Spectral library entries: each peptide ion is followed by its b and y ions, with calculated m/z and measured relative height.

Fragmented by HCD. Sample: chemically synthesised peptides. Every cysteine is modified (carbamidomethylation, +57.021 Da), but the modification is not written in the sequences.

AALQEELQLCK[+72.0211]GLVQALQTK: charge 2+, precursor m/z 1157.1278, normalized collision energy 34
m/z: 143.081; Int: 148 b2
m/z: 147.113; Int: 143 y1
m/z: 248.160; Int: 401 y2
m/z: 256.166; Int: 383 b3
m/z: 376.219; Int: 462 y3
m/z: 384.224; Int: 299 b4
m/z: 489.303; Int: 624 y4
m/z: 513.267; Int: 402 b5
m/z: 560.340; Int: 791 y5
m/z: 642.309; Int: 544 b6
m/z: 688.399; Int: 930 y6
m/z: 755.393; Int: 474 b7
m/z: 787.467; Int: 642 y7
m/z: 883.452; Int: 319 b8
m/z: 900.551; Int: 187 y8
m/z: 957.573; Int: 999 y9
m/z: 996.536; Int: 228 b9
m/z: 1157.689; Int: 586 y10

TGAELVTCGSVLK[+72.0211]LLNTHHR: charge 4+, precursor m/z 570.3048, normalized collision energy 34
m/z: 159.076; Int: 318 b2
m/z: 175.119; Int: 724 y1
m/z: 225.122; Int: 72 y3++
m/z: 230.114; Int: 269 b3
m/z: 312.178; Int: 353 y2
m/z: 332.667; Int: 55 y5++
m/z: 359.156; Int: 421 b4
m/z: 389.209; Int: 84 y6++
m/z: 445.751; Int: 147 y7++
m/z: 449.237; Int: 293 y3
m/z: 472.240; Int: 698 b5
m/z: 545.809; Int: 525 y8++
m/z: 550.284; Int: 268 y4
m/z: 602.352; Int: 474 y9++
m/z: 651.886; Int: 264 y10++
m/z: 664.327; Int: 702 y5
m/z: 672.356; Int: 48 b7
m/z: 695.402; Int: 187 y11++
m/z: 723.912; Int: 644 y12++
m/z: 777.411; Int: 813 y6
m/z: 890.495; Int: 999 y7
m/z: 1090.612; Int: 525 y8
m/z: 1203.696; Int: 299 y9

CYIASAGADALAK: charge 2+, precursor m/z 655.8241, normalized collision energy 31
m/z: 147.113; Int: 603 y1
m/z: 218.150; Int: 275 y2
m/z: 324.101; Int: 999 b2
m/z: 331.234; Int: 239 y3
m/z: 402.271; Int: 44 y4
m/z: 437.185; Int: 269 b3
m/z: 517.298; Int: 71 y5
m/z: 588.335; Int: 132 y6
m/z: 645.357; Int: 290 y7
m/z: 794.350; Int: 197 b8
m/z: 803.426; Int: 466 y9
m/z: 874.463; Int: 441 y10
m/z: 987.547; Int: 351 y11
m/z: 1093.498; Int: 45 b11

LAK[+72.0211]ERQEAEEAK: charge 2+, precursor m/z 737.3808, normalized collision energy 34
m/z: 147.113; Int: 598 y1
m/z: 185.128; Int: 61 b2
m/z: 218.150; Int: 999 y2
m/z: 347.193; Int: 219 y3
m/z: 385.245; Int: 96 b3
m/z: 464.248; Int: 84 b7++
m/z: 476.235; Int: 134 y4
m/z: 499.767; Int: 133 b8++
m/z: 547.272; Int: 131 y5
m/z: 564.288; Int: 131 b9++
m/z: 628.810; Int: 172 b10++
m/z: 670.388; Int: 121 b5
m/z: 680.839; Int: 121 y11++
m/z: 798.447; Int: 76 b6
m/z: 927.489; Int: 414 b7
m/z: 960.474; Int: 113 y8
m/z: 998.527; Int: 258 b8
m/z: 1127.569; Int: 573 b9
m/z: 1256.612; Int: 954 b10
m/z: 1289.633; Int: 92 y10
m/z: 1327.649; Int: 513 b11

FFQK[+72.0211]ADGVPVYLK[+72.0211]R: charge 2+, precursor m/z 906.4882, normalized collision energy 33
m/z: 175.119; Int: 156 y1
m/z: 295.144; Int: 96 b2
m/z: 375.235; Int: 58 y2
m/z: 423.203; Int: 132 b3
m/z: 488.319; Int: 62 y3
m/z: 595.332; Int: 13 y10++
m/z: 623.319; Int: 85 b4
m/z: 651.382; Int: 86 y4
m/z: 694.356; Int: 22 b5
m/z: 847.504; Int: 999 y6
m/z: 866.404; Int: 19 b7
m/z: 946.572; Int: 57 y7
m/z: 1003.594; Int: 373 y8
m/z: 1118.620; Int: 371 y9
m/z: 1189.658; Int: 470 y10
m/z: 1389.774; Int: 218 y11
m/z: 1517.832; Int: 26 y12

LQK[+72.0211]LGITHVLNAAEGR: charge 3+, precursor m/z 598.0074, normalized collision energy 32
m/z: 175.119; Int: 999 y1
m/z: 181.095; Int: 50 y3++
m/z: 232.140; Int: 368 y2
m/z: 242.150; Int: 370 b2
m/z: 432.220; Int: 90 y4
m/z: 442.266; Int: 325 b3
m/z: 482.285; Int: 237 b8++
m/z: 483.759; Int: 333 y9++
m/z: 503.257; Int: 62 y5
m/z: 531.819; Int: 41 b9++
m/z: 534.283; Int: 285 y10++
m/z: 555.350; Int: 96 b4
m/z: 590.825; Int: 72 y11++
m/z: 612.372; Int: 39 b5
m/z: 617.300; Int: 291 y6
m/z: 619.336; Int: 157 y12++
m/z: 675.878; Int: 45 y13++
m/z: 716.420; Int: 15 b13++
m/z: 725.456; Int: 6 b6
m/z: 730.384; Int: 643 y7
m/z: 775.936; Int: 577 y14++
m/z: 829.453; Int: 272 y8
m/z: 839.965; Int: 23 y15++
m/z: 966.512; Int: 50 y9
m/z: 1062.631; Int: 21 b9
m/z: 1067.559; Int: 179 y10
m/z: 1180.643; Int: 7 y11
m/z: 1237.665; Int: 70 y12

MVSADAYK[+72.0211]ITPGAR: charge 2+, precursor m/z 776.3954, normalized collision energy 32
m/z: 175.119; Int: 217 y1
m/z: 231.116; Int: 402 b2
m/z: 246.156; Int: 2 y2
m/z: 303.178; Int: 32 y3
m/z: 318.148; Int: 216 b3
m/z: 389.185; Int: 41 b4
m/z: 400.230; Int: 999 y4
m/z: 407.743; Int: 7 y7++
m/z: 489.274; Int: 31 y8++
m/z: 501.278; Int: 668 y5
m/z: 504.212; Int: 78 b5
m/z: 575.249; Int: 52 b6
m/z: 582.306; Int: 94 y10++
m/z: 614.362; Int: 494 y6
m/z: 617.825; Int: 17 y11++
m/z: 689.340; Int: 35 b13++
m/z: 738.313; Int: 15 b7
m/z: 814.478; Int: 592 y7
m/z: 938.429; Int: 25 b8
m/z: 977.541; Int: 467 y8
m/z: 1048.579; Int: 366 y9
m/z: 1051.513; Int: 23 b9
m/z: 1152.561; Int: 14 b10
m/z: 1163.605; Int: 369 y10
m/z: 1234.643; Int: 146 y11
m/z: 1321.675; Int: 506 y12
m/z: 1420.743; Int: 15 y13

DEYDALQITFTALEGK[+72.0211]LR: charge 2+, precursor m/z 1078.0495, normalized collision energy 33
m/z: 175.119; Int: 471 y1
m/z: 245.077; Int: 294 b2
m/z: 288.203; Int: 207 y2
m/z: 408.140; Int: 109 b3
m/z: 523.167; Int: 165 b4
m/z: 545.341; Int: 283 y4
m/z: 594.204; Int: 255 b5
m/z: 674.383; Int: 131 y5
m/z: 707.288; Int: 144 b6
m/z: 787.467; Int: 115 y6
m/z: 858.504; Int: 228 y7
m/z: 959.552; Int: 263 y8
m/z: 1106.620; Int: 486 y9
m/z: 1207.668; Int: 999 y10
m/z: 1320.752; Int: 514 y11
m/z: 1448.811; Int: 405 y12
m/z: 1561.895; Int: 104 y13
m/z: 1632.932; Int: 66 y14

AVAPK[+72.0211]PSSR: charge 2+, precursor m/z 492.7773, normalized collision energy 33
m/z: 171.113; Int: 554 b2
m/z: 175.119; Int: 29 y1
m/z: 223.622; Int: 5 y4++
m/z: 242.150; Int: 88 b3
m/z: 262.151; Int: 8 y2
m/z: 323.680; Int: 51 y5++
m/z: 339.203; Int: 1 b4
m/z: 349.183; Int: 14 y3
m/z: 372.206; Int: 829 y6++
m/z: 407.725; Int: 213 y7++
m/z: 446.236; Int: 724 y4
m/z: 539.319; Int: 2 b5
m/z: 646.352; Int: 144 y5
m/z: 743.405; Int: 999 y6
m/z: 814.442; Int: 345 y7
m/z: 913.510; Int: 3 y8

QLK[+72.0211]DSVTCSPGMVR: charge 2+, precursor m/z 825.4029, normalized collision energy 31
m/z: 175.119; Int: 999 y1
m/z: 242.150; Int: 597 b2
m/z: 274.187; Int: 125 y2
m/z: 442.266; Int: 302 b3
m/z: 462.249; Int: 138 y4
m/z: 502.740; Int: 122 b8++
m/z: 559.302; Int: 870 y5
m/z: 623.293; Int: 81 b11++
m/z: 644.325; Int: 49 b5
m/z: 646.334; Int: 751 y6
m/z: 743.393; Int: 23 b6
m/z: 806.365; Int: 70 y7
m/z: 907.412; Int: 83 y8
m/z: 1408.656; Int: 16 y12

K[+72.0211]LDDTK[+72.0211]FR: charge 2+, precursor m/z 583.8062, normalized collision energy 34
m/z: 175.119; Int: 97 y1
m/z: 314.207; Int: 59 b2
m/z: 322.187; Int: 49 y2
m/z: 427.206; Int: 9 y6++
m/z: 429.234; Int: 46 b3
m/z: 522.303; Int: 49 y3
m/z: 544.261; Int: 10 b4
m/z: 623.351; Int: 232 y4
m/z: 645.309; Int: 7 b5
m/z: 738.378; Int: 194 y5
m/z: 845.425; Int: 3 b6
m/z: 853.405; Int: 999 y6
m/z: 966.489; Int: 387 y7